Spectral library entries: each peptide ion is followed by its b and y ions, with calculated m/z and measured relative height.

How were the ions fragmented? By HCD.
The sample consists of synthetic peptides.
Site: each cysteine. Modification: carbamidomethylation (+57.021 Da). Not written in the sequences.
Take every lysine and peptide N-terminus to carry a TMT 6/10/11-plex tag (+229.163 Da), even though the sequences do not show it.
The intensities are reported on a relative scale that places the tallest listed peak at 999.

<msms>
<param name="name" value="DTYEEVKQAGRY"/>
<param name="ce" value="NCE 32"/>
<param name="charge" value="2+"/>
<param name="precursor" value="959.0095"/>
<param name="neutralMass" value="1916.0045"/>
<Mz>338.18 345.20 395.20 446.24 466.24 525.82 590.34 594.30 609.31 654.86 662.36 726.39 736.39 738.35 761.91 786.91 790.42 867.39 868.47 951.56 966.46 1050.63 1179.67 1308.71 1323.72 1451.78 1471.77 1522.82 1572.82 1579.84</Mz>
<ab>30 340 80 170 90 60 60 120 140 40 60 100 30 250 110 999 80 340 509 190 130 300 250 180 100 40 150 40 420 50</ab>
<ann>"y2+" "b1+" "y3+" "b2+" "y4+" "y7++" "y8++" "y5+" "b3+" "y9++" "b7++" "b8++" "y10++" "b4+" "b9++" "y11++" "b10++" "b5+" "b11++" "y6+" "b6+" "y7+" "y8+" "y9+" "b7+" "b8+" "y10+" "b9+" "y11+" "b10+"</ann>
</msms>

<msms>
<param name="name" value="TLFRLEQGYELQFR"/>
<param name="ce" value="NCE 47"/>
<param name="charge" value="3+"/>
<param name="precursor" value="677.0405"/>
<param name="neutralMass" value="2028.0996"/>
<Mz>175.12 322.19 331.22 374.24 428.22 430.78 444.30 450.25 495.30 559.33 563.33 587.84 591.37 669.37 692.37 733.90 747.47 855.44 912.46 989.60 1040.52 1169.56 1174.68 1282.64</Mz>
<ab>999 200 619 150 20 20 849 130 140 140 270 280 250 120 80 170 20 40 140 20 60 60 20 90</ab>
<ann>"y1+" "y2+" "b1+" "b4++" "y6++" "b5++" "b2+" "y3+" "b6++" "b7++" "y4+" "b8++" "b3+" "b9++" "y5+" "b10++" "b4+" "y6+" "y7+" "b6+" "y8+" "y9+" "b8+" "y10+"</ann>
</msms>

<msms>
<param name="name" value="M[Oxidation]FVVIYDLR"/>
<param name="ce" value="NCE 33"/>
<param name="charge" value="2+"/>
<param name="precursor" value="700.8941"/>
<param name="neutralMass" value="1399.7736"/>
<Mz>175.12 288.20 377.21 524.27 623.34 722.41 778.45 835.49 877.51 998.56 1024.58 1113.59</Mz>
<ab>95 999 32 32 48 48 32 32 16 16 48 159</ab>
<ann>"y1+" "y2+" "b1+" "b2+" "b3+" "b4+" "y6+" "b5+" "y7+" "b6+" "y8+" "b7+"</ann>
</msms>

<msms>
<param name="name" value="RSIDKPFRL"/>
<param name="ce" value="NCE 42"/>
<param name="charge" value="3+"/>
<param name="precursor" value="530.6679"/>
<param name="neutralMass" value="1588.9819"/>
<Mz>132.10 193.64 218.14 237.16 288.20 293.70 351.21 386.27 435.27 445.29 473.30 502.81 529.84 532.32 578.37 586.39 602.87 651.90 701.41 889.58 1117.69</Mz>
<ab>40 40 20 70 50 10 470 200 50 799 509 60 140 160 40 90 130 519 999 100 20</ab>
<ann>"y1+" "b1++" "y3++" "b2++" "y2+" "b3++" "b4++" "b1+" "y3+" "y5++" "b2+" "y6++" "b5++" "y4+" "b6++" "b3+" "y8++" "b7++" "b4+" "y5+" "y7+"</ann>
</msms>

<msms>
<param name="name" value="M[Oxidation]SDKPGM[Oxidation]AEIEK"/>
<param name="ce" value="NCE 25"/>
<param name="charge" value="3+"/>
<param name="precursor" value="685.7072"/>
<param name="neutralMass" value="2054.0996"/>
<Mz>376.28 377.21 464.24 468.76 505.32 517.29 545.80 560.30 579.26 618.40 619.32 654.84 719.36 738.93 747.45 775.90 796.44 818.48 839.96 936.52 1022.54 1119.59</Mz>
<ab>130 70 20 190 120 20 40 70 529 160 80 100 210 999 80 130 100 80 110 30 20 80</ab>
<ann>"y1+" "b1+" "b2+" "b4++" "y2+" "b5++" "b6++" "y8++" "b3+" "y3+" "b7++" "b8++" "b9++" "y9++" "y4+" "b10++" "y10++" "y5+" "y11++" "b4+" "y7+" "y8+"</ann>
</msms>

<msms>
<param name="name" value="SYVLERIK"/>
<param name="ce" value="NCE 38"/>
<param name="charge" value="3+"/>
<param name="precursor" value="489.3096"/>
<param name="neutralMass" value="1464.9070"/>
<Mz>245.18 317.20 323.23 376.28 387.76 444.30 480.27 493.83 545.83 575.36 579.33 692.42 774.50 821.46 887.59 986.66</Mz>
<ab>20 220 519 999 50 60 719 80 60 170 929 360 20 170 20 10</ab>
<ann>"y2++" "b1+" "y3++" "y1+" "y4++" "y5++" "b2+" "y6++" "b7++" "y7++" "b3+" "b4+" "y4+" "b5+" "y5+" "y6+"</ann>
</msms>

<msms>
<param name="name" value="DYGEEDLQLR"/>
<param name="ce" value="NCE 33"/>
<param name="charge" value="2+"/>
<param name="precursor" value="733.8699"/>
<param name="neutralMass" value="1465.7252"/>
<Mz>175.12 288.20 345.20 416.26 508.26 529.35 565.28 644.37 694.32 773.42 823.37 902.46 938.39 959.48 1051.48 1122.54 1179.54 1292.62</Mz>
<ab>569 90 599 50 130 999 70 110 170 70 90 10 529 80 100 140 90 30</ab>
<ann>"y1+" "y2+" "b1+" "y3+" "b2+" "y4+" "b3+" "y5+" "b4+" "y6+" "b5+" "y7+" "b6+" "y8+" "b7+" "y9+" "b8+" "b9+"</ann>
</msms>

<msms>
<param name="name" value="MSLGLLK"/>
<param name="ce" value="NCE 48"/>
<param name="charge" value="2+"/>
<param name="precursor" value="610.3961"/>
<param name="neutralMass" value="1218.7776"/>
<Mz>361.21 376.28 448.24 489.36 561.33 602.44 618.35 659.47 731.43 772.55 844.52 859.58</Mz>
<ab>679 759 909 400 400 100 999 250 350 90 50 110</ab>
<ann>"b1+" "y1+" "b2+" "y2+" "b3+" "y3+" "b4+" "y4+" "b5+" "y5+" "b6+" "y6+"</ann>
</msms>

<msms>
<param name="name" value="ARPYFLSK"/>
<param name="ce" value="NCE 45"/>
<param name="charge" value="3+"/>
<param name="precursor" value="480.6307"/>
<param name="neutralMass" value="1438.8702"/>
<Mz>229.16 277.68 301.21 359.22 376.28 432.75 457.31 463.31 489.29 532.81 554.36 576.39 717.42 723.46 864.49 886.52 977.58 983.58 1064.61</Mz>
<ab>117 33 300 100 383 117 83 999 50 33 17 400 50 183 83 50 17 83 17</ab>
<ann>"b2++" "b3++" "b1+" "b4++" "y1+" "b5++" "b2+" "y2+" "b6++" "b7++" "b3+" "y3+" "b4+" "y4+" "b5+" "y5+" "b6+" "y6+" "b7+"</ann>
</msms>